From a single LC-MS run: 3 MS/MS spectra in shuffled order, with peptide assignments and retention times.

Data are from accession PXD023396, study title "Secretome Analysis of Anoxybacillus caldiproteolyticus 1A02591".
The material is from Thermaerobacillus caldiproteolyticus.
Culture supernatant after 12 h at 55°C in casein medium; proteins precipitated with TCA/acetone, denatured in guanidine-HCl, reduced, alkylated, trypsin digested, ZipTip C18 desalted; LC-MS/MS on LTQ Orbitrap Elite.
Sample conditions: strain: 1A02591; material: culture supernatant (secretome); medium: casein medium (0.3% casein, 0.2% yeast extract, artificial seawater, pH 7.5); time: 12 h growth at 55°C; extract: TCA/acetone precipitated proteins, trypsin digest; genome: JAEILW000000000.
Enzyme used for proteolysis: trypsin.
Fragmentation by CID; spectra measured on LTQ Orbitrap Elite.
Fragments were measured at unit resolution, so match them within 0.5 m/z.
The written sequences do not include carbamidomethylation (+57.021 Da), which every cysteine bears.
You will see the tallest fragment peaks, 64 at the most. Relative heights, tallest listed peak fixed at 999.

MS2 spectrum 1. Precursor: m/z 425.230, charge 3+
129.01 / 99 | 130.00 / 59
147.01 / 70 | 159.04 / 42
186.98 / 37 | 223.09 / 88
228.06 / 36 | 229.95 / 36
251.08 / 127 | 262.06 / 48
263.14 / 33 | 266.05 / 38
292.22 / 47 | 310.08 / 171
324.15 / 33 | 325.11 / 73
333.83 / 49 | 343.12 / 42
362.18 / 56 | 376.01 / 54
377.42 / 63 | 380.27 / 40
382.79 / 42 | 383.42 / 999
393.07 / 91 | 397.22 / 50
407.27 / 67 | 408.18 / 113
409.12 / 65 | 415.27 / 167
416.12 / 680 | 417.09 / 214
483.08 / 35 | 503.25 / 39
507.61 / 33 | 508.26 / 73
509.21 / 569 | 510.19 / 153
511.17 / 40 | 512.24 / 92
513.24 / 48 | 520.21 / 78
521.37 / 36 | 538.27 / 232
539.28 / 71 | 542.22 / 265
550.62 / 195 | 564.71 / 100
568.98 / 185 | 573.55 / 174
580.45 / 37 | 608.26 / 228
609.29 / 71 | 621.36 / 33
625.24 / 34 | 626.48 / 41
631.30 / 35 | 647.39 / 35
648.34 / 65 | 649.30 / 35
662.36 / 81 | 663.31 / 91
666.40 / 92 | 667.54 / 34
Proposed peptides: {"HIEEVKDLYK": "99%"}
Interpreted peaks:
129.01 / 99 <y1-H2O> | 130.00 / 59 <n/a>
147.01 / 70 <y1> | 159.04 / 42 <n/a>
186.98 / 37 <n/a> | 223.09 / 88 <a2 or y5+++>
228.06 / 36 <n/a> | 229.95 / 36 <n/a>
251.08 / 127 <b2> | 262.06 / 48 <n/a>
263.14 / 33 <n/a> | 266.05 / 38 <n/a>
292.22 / 47 <n/a> | 310.08 / 171 <y2>
324.15 / 33 <n/a> | 325.11 / 73 <n/a>
333.83 / 49 <n/a> | 343.12 / 42 <n/a>
362.18 / 56 <b3-H2O> | 376.01 / 54 <n/a>
377.42 / 63 <n/a> | 380.27 / 40 <n/a>
382.79 / 42 <n/a> | 383.42 / 999 <y6++>
393.07 / 91 <n/a> | 397.22 / 50 <n/a>
407.27 / 67 <n/a> | 408.18 / 113 <n/a>
409.12 / 65 <n/a> | 415.27 / 167 <n/a>
416.12 / 680 <n/a> | 417.09 / 214 <n/a>
483.08 / 35 <n/a> | 503.25 / 39 <n/a>
507.61 / 33 <n/a> | 508.26 / 73 <n/a>
509.21 / 569 <b4> | 510.19 / 153 <b4 isotope>
511.17 / 40 <n/a> | 512.24 / 92 <y8++>
513.24 / 48 <n/a> | 520.21 / 78 <y4-H2O>
521.37 / 36 <y4-H2O isotope> | 538.27 / 232 <y4>
539.28 / 71 <y4 isotope> | 542.22 / 265 <n/a>
550.62 / 195 <n/a> | 564.71 / 100 <b9++>
568.98 / 185 <y9++> | 573.55 / 174 <n/a>
580.45 / 37 <n/a> | 608.26 / 228 <b5>
609.29 / 71 <b5 isotope> | 621.36 / 33 <n/a>
625.24 / 34 <n/a> | 626.48 / 41 <n/a>
631.30 / 35 <n/a> | 647.39 / 35 <n/a>
648.34 / 65 <n/a> | 649.30 / 35 <n/a>
662.36 / 81 <n/a> | 663.31 / 91 <n/a>
666.40 / 92 <y5> | 667.54 / 34 <y5 isotope>
RT: 39.4 min

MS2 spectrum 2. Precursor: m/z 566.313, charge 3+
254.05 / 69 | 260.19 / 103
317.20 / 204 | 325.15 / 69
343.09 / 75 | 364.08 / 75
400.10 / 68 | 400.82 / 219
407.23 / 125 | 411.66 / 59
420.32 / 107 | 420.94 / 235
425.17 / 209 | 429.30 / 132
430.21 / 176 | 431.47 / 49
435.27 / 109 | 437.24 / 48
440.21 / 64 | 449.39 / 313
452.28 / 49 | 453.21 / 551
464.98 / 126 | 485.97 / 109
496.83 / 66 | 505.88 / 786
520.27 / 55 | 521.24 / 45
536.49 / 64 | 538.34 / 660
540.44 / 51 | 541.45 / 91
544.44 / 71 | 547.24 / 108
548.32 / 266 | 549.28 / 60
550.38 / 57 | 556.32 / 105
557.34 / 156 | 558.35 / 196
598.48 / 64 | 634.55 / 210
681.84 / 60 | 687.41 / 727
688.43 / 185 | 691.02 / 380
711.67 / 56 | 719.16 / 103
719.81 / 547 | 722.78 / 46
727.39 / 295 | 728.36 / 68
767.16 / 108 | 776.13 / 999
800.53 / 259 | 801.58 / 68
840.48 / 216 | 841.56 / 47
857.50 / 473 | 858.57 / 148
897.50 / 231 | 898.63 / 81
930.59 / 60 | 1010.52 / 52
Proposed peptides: {"RPNTEELGLEQLGIK": "99%"}
Interpreted peaks:
254.05 / 69 <b2> | 260.19 / 103 <y2>
317.20 / 204 <y3> | 325.15 / 69 <n/a>
343.09 / 75 <n/a> | 364.08 / 75 <n/a>
400.10 / 68 <n/a> | 400.82 / 219 <y7++>
407.23 / 125 <n/a> | 411.66 / 59 <n/a>
420.32 / 107 <n/a> | 420.94 / 235 <n/a>
425.17 / 209 <n/a> | 429.30 / 132 <y8++>
430.21 / 176 <y4> | 431.47 / 49 <n/a>
435.27 / 109 <n/a> | 437.24 / 48 <n/a>
440.21 / 64 <b8-H2O++> | 449.39 / 313 <b8++>
452.28 / 49 <b4-NH3> | 453.21 / 551 <n/a>
464.98 / 126 <n/a> | 485.97 / 109 <y9++>
496.83 / 66 <b9-H2O++> | 505.88 / 786 <b9++>
520.27 / 55 <n/a> | 521.24 / 45 <n/a>
536.49 / 64 <n/a> | 538.34 / 660 <n/a>
540.44 / 51 <y5-H2O> | 541.45 / 91 <n/a>
544.44 / 71 <n/a> | 547.24 / 108 <n/a>
548.32 / 266 <n/a> | 549.28 / 60 <n/a>
550.38 / 57 <n/a> | 556.32 / 105 <n/a>
557.34 / 156 <n/a> | 558.35 / 196 <y5>
598.48 / 64 <n/a> | 634.55 / 210 <b11++>
681.84 / 60 <b12-H2O++> | 687.41 / 727 <y6>
688.43 / 185 <y6 isotope> | 691.02 / 380 <b12++>
711.67 / 56 <n/a> | 719.16 / 103 <n/a>
719.81 / 547 <b13++> | 722.78 / 46 <n/a>
727.39 / 295 <b6> | 728.36 / 68 <b6 isotope>
767.16 / 108 <n/a> | 776.13 / 999 <b14++>
800.53 / 259 <y7> | 801.58 / 68 <y7 isotope>
840.48 / 216 <b7 or y8-NH3> | 841.56 / 47 <n/a>
857.50 / 473 <y8> | 858.57 / 148 <y8 isotope>
897.50 / 231 <b8> | 898.63 / 81 <b8 isotope>
930.59 / 60 <n/a> | 1010.52 / 52 <b9>
RT: 79.3 min

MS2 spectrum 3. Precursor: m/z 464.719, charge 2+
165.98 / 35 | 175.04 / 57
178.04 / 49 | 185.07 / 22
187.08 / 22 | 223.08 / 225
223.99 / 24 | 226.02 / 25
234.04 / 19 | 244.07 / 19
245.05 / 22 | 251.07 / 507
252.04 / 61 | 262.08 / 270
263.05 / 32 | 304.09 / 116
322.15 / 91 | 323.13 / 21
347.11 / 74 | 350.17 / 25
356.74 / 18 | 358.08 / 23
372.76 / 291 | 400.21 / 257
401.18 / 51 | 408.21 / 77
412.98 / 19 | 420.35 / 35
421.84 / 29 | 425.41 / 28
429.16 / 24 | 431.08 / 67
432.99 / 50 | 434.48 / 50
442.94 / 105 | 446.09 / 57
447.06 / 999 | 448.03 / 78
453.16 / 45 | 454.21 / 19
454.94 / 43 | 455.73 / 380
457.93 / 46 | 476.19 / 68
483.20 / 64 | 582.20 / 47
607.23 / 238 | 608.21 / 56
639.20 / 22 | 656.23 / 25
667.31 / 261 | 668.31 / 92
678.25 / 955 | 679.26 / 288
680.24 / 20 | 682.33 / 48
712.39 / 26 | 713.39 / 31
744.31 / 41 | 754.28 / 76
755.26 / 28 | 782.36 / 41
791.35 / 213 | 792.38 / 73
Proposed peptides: {"HLAMEGDR": "99%"}
Interpreted peaks:
165.98 / 35 <n/a> | 175.04 / 57 <y1>
178.04 / 49 <n/a> | 185.07 / 22 <n/a>
187.08 / 22 <n/a> | 223.08 / 225 <a2>
223.99 / 24 <n/a> | 226.02 / 25 <n/a>
234.04 / 19 <n/a> | 244.07 / 19 <n/a>
245.05 / 22 <n/a> | 251.07 / 507 <b2>
252.04 / 61 <n/a> | 262.08 / 270 <n/a>
263.05 / 32 <n/a> | 304.09 / 116 <b3-H2O or y5++>
322.15 / 91 <b3> | 323.13 / 21 <n/a>
347.11 / 74 <y3> | 350.17 / 25 <n/a>
356.74 / 18 <n/a> | 358.08 / 23 <n/a>
372.76 / 291 <n/a> | 400.21 / 257 <n/a>
401.18 / 51 <n/a> | 408.21 / 77 <n/a>
412.98 / 19 <n/a> | 420.35 / 35 <n/a>
421.84 / 29 <n/a> | 425.41 / 28 <n/a>
429.16 / 24 <n/a> | 431.08 / 67 <n/a>
432.99 / 50 <n/a> | 434.48 / 50 <n/a>
442.94 / 105 <n/a> | 446.09 / 57 <n/a>
447.06 / 999 <n/a> | 448.03 / 78 <n/a>
453.16 / 45 <b4> | 454.21 / 19 <n/a>
454.94 / 43 <n/a> | 455.73 / 380 <parent-H2O++>
457.93 / 46 <n/a> | 476.19 / 68 <y4>
483.20 / 64 <n/a> | 582.20 / 47 <b5>
607.23 / 238 <y5> | 608.21 / 56 <y5 isotope>
639.20 / 22 <b6> | 656.23 / 25 <n/a>
667.31 / 261 <n/a> | 668.31 / 92 <n/a>
678.25 / 955 <y6> | 679.26 / 288 <y6 isotope>
680.24 / 20 <n/a> | 682.33 / 48 <n/a>
712.39 / 26 <n/a> | 713.39 / 31 <n/a>
744.31 / 41 <n/a> | 754.28 / 76 <b7>
755.26 / 28 <b7 isotope> | 782.36 / 41 <n/a>
791.35 / 213 <y7> | 792.38 / 73 <y7 isotope>
RT: 22.6 min